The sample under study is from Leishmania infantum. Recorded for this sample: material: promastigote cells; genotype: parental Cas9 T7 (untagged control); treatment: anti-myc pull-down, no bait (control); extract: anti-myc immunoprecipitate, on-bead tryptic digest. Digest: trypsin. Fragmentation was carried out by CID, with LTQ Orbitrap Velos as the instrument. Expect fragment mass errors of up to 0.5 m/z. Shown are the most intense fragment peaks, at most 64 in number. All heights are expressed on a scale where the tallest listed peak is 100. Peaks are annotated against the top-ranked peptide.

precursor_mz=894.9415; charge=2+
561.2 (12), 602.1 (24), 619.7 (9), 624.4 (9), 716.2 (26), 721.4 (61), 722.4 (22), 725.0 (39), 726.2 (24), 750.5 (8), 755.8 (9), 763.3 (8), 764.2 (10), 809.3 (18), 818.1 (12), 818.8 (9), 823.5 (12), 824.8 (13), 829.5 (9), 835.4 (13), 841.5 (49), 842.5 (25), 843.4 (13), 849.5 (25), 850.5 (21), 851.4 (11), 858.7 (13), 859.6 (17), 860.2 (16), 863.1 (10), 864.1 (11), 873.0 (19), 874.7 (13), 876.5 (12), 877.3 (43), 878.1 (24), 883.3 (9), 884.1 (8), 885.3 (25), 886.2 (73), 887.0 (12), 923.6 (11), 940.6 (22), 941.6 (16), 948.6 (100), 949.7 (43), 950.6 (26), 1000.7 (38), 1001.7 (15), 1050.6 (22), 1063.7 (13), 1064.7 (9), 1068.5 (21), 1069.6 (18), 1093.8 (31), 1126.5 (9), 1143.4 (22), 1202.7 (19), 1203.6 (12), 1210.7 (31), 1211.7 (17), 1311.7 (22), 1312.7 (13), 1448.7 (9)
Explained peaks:
624.4  y5
721.4  y6 +P
849.5  y7 +K
948.6  y8 +V
1063.7  y9 +D
1210.7  y10 +F
1311.7  y11 +T
1448.7  y12 +H
725.0  y12^2+
818.1  y13^2+ +W
841.5  b7
940.6  b8 +V
1068.5  b9 +K
561.2  b5-H2O
823.5  b7-H2O
1050.6  b9-H2O
886.2  p-H2O^2+
722.4  y6 isotope
842.5  b7 isotope
941.6  b8 isotope
949.7  y8 isotope
1064.7  y9 isotope
1069.6  b9 isotope
1211.7  y10 isotope
1312.7  y11 isotope
Sequence: GPWHTFDVKPGQYTR, 0.99
Chemical formula: C83H117N23O22
Calculated mass: 1787.8744 Da
Error: -3.3 ppm
Bond coverage: 9 of 14
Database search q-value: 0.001
Source protein: cytochrome-b5 reductase (LINJ_22_0590, A4HZV5)
Protein's organism: Leishmania infantum